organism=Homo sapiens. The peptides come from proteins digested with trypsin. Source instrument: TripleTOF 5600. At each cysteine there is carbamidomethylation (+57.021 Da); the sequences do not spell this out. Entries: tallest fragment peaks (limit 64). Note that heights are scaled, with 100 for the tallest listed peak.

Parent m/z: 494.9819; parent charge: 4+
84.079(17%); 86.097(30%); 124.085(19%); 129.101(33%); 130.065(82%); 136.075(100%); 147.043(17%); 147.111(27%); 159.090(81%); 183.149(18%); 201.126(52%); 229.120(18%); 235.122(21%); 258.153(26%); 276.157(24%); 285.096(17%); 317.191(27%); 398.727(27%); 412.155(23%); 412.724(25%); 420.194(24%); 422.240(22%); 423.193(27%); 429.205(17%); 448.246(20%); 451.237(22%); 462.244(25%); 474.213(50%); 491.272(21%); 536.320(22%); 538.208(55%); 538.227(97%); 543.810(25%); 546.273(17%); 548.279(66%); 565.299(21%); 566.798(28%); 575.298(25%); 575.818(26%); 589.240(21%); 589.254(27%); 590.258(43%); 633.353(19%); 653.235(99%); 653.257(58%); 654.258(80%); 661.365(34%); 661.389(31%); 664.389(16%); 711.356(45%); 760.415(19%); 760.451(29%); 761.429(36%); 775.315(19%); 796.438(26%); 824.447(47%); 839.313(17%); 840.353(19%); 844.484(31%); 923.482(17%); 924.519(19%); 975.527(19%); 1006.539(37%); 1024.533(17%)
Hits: {"YPIEHGIITNWDDM[Oxidation]EK": 0.99}
Chemical formula: C88H129N21O29S
Error: -0.0 ppm
Neutral mass: 1975.898 Da
Order not shown by the fragments: Y1-I8
Interpreted peaks: 84.079 -> imm(K-NH3) | 86.097 -> imm(L/I) | 129.101 -> y1-H2O | 130.065 -> y2-NH3 2+ | 136.075 -> imm(Y) | 147.111 -> y1 | 159.090 -> imm(W) | 276.157 -> y2 | 423.193 -> y3 | 462.244 -> b8 2+ | 474.213 -> y4-CH4SO | 538.227 -> y4 | 589.240 -> y5-CH4SO | 653.235 -> y5 | 711.356 -> b12-H2O 2+ | 775.315 -> y6-CH4SO | 839.313 -> y6 | 923.482 -> b8 | 1006.539 -> b9-H2O | 1024.533 -> b9